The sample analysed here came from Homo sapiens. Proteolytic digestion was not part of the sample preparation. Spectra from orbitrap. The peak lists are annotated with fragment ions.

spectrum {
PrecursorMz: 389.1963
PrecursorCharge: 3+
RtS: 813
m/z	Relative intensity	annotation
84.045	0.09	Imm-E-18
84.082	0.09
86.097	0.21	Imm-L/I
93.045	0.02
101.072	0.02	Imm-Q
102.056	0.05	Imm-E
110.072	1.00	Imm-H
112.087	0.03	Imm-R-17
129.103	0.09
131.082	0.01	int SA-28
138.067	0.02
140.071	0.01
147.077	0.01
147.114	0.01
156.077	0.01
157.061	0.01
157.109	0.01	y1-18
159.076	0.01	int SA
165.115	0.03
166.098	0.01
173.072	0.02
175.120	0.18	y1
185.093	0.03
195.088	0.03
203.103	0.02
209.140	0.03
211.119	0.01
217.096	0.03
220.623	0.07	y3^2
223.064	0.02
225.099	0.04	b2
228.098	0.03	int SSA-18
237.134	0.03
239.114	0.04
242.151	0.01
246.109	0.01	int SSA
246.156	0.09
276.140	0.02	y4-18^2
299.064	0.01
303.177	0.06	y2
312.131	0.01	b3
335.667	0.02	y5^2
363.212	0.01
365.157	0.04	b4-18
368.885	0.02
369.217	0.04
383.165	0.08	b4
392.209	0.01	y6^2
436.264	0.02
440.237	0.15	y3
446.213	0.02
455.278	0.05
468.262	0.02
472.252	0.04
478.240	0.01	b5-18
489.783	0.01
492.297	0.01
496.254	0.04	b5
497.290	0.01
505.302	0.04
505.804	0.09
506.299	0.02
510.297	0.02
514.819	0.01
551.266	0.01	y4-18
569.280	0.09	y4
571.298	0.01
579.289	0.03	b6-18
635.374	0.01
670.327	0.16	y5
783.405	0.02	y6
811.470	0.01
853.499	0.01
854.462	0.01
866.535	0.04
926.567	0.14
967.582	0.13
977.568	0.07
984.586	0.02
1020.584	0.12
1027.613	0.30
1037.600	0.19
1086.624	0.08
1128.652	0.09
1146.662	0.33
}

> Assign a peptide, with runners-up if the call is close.
HSSALTEHQR
Conf.: 99%

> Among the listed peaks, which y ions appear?
y1, y2, y3, y4, y5 and y6.

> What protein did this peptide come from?
Zinc finger protein 529 (ZNF529, Q6P280), residues 489 to 498.

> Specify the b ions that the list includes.
b2, b3, b4 and b5.

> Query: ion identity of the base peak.
It is Imm-H at m/z 110.072: the immonium ion of histidine.